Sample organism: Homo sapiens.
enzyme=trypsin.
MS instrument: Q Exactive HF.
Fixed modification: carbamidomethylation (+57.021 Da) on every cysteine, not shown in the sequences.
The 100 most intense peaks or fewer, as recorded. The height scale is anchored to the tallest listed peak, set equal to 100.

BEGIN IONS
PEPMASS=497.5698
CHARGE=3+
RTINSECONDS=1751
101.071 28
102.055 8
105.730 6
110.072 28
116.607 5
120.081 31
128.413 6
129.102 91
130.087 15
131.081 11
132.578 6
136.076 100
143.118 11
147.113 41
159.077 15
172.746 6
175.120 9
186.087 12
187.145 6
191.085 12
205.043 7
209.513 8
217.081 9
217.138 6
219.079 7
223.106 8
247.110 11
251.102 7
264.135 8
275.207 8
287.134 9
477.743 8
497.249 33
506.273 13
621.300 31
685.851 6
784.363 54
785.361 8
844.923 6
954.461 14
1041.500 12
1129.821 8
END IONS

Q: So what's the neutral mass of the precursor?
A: 1489.688 Da, obtained as 3 × (m/z − 1.00728).

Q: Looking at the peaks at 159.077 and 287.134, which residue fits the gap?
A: The spacing of 128.057 matches glutamine (Q), whose residue mass is 128.059.

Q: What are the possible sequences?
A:
1. TGQYSGIYDCAKK | confident, 99%

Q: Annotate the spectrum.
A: [(136.076, "immonium Y"), (129.102, "y1-H2O"), (784.363, "y6"), (147.113, "y1"), (621.300, "y5"), (101.071, "immonium Q"), (159.077, "b2"), (130.087, "y1-NH3"), (954.461, "y8"), (506.273, "y4"), (1041.500, "y9"), (186.087, "internal-GQ"), (131.081, "a2"), (287.134, "b3"), (275.207, "y2"), (785.361, "y6 13C"), (223.106, "internal-YS-CO"), (251.102, "internal-YS")]

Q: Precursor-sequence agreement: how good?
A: A theoretical m/z of 497.5697 puts the error at +0.3 ppm.

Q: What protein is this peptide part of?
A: Mitochondrial adenyl nucleotide antiporter SLC25A24 (SLC25A24, Q6NUK1), residues 321 to 333.